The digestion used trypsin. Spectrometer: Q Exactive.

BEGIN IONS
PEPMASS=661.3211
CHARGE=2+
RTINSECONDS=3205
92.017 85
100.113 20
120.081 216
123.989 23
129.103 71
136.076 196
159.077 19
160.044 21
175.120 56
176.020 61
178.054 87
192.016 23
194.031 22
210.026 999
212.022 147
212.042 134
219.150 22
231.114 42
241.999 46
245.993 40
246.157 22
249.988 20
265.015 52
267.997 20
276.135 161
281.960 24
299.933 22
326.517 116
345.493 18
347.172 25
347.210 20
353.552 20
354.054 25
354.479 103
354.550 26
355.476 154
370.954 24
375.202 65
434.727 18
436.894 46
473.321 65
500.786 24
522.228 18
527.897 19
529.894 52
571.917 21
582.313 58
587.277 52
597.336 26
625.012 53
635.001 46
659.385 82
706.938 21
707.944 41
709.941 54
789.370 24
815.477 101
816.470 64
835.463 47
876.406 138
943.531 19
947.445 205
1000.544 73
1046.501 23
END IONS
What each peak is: y1 +R 175.120, y2 +A 246.157, y5 +PDE 587.277, y7 +TT 789.370, y8 +S 876.406, y10 +VA 1046.501, b3 +GAF 276.135, b4 +V 375.202, b10 947.445, a4 347.210, F immonium 120.081
Best candidate: GAFVASTTPDEAR (prob. 0.99)
Calculated mass: 1320.6310 Da; Intensity explained: 21%; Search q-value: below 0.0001; Order not shown by the fragments: G1-F3, P9-D10
Likely co-fragmented peptide: SAYGQGVADAVRK (2+), giving b2 159.077, y4 473.321, y6 659.385, y8 815.477, y9 943.531